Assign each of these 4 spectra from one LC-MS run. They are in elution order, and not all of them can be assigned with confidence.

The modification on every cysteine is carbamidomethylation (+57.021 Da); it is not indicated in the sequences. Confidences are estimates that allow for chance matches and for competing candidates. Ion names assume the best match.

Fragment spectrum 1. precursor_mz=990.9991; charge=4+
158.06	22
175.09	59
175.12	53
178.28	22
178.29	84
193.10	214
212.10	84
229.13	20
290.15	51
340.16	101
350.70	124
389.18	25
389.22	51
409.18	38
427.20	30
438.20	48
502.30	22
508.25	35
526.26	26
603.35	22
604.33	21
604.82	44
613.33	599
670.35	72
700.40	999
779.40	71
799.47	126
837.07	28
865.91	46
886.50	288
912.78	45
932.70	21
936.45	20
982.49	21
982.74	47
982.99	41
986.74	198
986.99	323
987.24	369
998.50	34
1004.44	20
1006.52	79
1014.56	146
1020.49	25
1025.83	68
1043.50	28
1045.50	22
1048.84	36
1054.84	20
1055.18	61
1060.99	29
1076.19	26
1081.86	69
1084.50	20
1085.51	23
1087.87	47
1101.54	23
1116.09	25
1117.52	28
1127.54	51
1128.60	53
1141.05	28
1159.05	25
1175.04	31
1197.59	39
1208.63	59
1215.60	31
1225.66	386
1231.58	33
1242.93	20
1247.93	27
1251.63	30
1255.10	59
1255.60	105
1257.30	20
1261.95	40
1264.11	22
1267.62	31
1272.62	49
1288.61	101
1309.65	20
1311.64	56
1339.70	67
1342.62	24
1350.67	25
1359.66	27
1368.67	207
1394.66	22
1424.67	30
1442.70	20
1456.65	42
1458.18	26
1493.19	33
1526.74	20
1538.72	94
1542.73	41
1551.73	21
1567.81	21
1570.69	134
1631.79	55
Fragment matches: -
ID: not identified
Neutral mass: 3959.967 Da

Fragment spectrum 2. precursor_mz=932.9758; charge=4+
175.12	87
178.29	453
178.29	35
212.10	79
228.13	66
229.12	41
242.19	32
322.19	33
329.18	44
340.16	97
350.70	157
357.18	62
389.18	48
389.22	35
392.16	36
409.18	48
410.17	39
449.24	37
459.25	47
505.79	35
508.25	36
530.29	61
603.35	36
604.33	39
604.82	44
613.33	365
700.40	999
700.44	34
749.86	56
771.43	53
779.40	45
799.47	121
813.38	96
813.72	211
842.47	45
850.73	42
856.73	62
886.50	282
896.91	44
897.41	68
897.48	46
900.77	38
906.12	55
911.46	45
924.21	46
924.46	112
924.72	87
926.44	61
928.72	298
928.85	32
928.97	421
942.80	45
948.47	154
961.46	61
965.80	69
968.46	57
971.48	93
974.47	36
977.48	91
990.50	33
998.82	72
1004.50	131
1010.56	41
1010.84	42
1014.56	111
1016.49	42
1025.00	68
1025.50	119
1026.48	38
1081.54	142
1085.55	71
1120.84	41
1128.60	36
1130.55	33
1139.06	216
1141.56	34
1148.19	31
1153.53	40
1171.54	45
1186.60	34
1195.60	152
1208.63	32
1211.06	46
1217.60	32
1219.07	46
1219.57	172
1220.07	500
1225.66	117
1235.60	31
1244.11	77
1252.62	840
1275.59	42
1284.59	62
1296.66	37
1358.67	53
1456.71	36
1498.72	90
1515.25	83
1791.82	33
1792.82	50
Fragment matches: -
ID: unassigned
Neutral mass: 3727.874 Da

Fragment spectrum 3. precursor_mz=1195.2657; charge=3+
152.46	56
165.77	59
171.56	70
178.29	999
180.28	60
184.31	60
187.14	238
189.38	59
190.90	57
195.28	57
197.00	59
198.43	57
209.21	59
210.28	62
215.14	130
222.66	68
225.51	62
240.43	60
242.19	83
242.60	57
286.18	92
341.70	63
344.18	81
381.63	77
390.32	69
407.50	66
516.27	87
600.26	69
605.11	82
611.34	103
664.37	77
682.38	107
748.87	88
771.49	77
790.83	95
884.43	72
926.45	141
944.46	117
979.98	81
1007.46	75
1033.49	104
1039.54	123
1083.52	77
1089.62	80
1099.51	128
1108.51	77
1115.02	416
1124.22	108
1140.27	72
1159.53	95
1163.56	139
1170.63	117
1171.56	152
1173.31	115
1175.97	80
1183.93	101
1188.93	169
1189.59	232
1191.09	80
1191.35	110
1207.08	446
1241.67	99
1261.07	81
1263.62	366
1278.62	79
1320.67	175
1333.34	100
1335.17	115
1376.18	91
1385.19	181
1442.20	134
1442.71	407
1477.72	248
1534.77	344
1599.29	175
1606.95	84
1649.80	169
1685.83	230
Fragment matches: a_2 (187.14) | b_2 (215.14) | b_3 (286.18) | internal-TEL (344.18) | b_5 (516.27) | b_6-H2O (611.34) | b_7-H2O (682.38) | b_9-H2O (926.45) | b_9 (944.46) | y_17++ (1033.49) | b_10-H2O (1039.54) | y_18++ (1115.02) | b_11 (1170.63) | y_19++ (1171.56) | precursor-H2O+++ (1188.93) | y_20++ (1207.08) | b_12 (1241.67) | y_21++ (1263.62) | y_23-NH3++ (1376.18) | y_24++ (1442.20) | y_24++ isotope (1442.71) | y_25++ (1477.72)
ID: TLATELADELLAIYNANYQSEYRVEHEDIAK isolated at M+1 (strong, 90%)
PTMs: none
Neutral mass: 3582.775 Da (M+1 peak)

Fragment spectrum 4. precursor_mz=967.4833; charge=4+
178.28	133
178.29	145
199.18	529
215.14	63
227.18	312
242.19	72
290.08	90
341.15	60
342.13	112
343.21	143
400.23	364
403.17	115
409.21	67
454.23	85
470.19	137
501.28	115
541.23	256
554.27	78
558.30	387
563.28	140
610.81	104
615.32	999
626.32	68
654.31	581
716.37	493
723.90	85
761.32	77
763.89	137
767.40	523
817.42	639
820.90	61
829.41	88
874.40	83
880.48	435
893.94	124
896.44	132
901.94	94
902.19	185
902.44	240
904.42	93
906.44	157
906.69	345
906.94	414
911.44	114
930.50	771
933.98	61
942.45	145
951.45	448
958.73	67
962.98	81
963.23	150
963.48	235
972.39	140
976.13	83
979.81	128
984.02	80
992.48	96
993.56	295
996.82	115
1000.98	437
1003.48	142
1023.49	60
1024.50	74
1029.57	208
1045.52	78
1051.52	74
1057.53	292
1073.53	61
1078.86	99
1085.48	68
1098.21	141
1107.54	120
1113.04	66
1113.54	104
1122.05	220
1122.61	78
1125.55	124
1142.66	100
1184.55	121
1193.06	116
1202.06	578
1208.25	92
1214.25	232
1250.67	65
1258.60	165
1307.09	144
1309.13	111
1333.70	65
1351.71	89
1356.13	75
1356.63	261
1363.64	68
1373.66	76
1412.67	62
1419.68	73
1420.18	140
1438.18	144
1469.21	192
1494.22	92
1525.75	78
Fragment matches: a_2 (199.18) | internal-TL (215.14) | b_2 (227.18) | internal-CE (290.08) | internal-PDE (342.13) | y_3 (343.21) | y_4 (400.23) | internal-LCE (403.17) | y_9++ (409.21) | internal-PDEQ (470.19) | y_5 (501.28) | internal-PDEQA (541.23) | y_6 (558.30) | y_7 (615.32) | internal-PDEQAI (654.31) | y_8 (716.37) | y_15++ (763.89) | b_7 (767.40) | y_9 (817.42) | y_16-NH3++ (820.90) | y_16++ (829.41) | b_8 (880.48) | y_17++ (893.94) | y_10 (930.50) | y_18-H2O++ (942.45) | y_18++ (951.45) | precursor-H2O++++ (962.98) | precursor-NH3++++ (963.23) | precursor-NH3++++ isotope (963.48) | y_19-NH3++ (992.48) | b_9 (993.56) | y_19++ (1000.98) | y_11 (1029.57) | y_20++ (1057.53) | y_21-H2O++ (1113.04) | y_21-NH3++ (1113.54) | y_21++ (1122.05) | b_10 (1122.61) | y_12 (1142.66) | y_22-H2O++ (1193.06) | y_22++ (1202.06) | y_33+++ (1214.25) | b_11 (1250.67) | y_23++ (1258.60) | y_24++ (1309.13) | b_12-H2O (1333.70) | b_12 (1351.71) | b_24++ (1419.68) | b_24++ isotope (1420.18) | b_25++ (1469.21) | y_27++ (1494.22) | b_26++ (1525.75)
ID: LIPDEQAIIEQTLCELVDEMSCHLVLTTGGTGPAR (very strong, 99%)
PTMs: only the fixed ones
Precursor error: +3.6 ppm
Neutral mass: 3865.904 Da

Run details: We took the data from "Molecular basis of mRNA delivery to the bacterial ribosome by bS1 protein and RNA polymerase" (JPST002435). The biological material was derived from Escherichia coli. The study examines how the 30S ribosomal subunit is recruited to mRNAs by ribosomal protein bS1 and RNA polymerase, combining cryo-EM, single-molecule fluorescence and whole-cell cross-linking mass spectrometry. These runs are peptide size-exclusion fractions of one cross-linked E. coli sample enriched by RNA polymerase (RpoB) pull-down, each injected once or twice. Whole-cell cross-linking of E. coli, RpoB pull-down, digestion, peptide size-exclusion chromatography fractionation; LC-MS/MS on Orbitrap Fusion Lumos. Recorded for this sample: fraction: peptide SEC fraction 5. Digestion was done with trypsin. MS/MS on Orbitrap Fusion Lumos, fragmentation by HCD.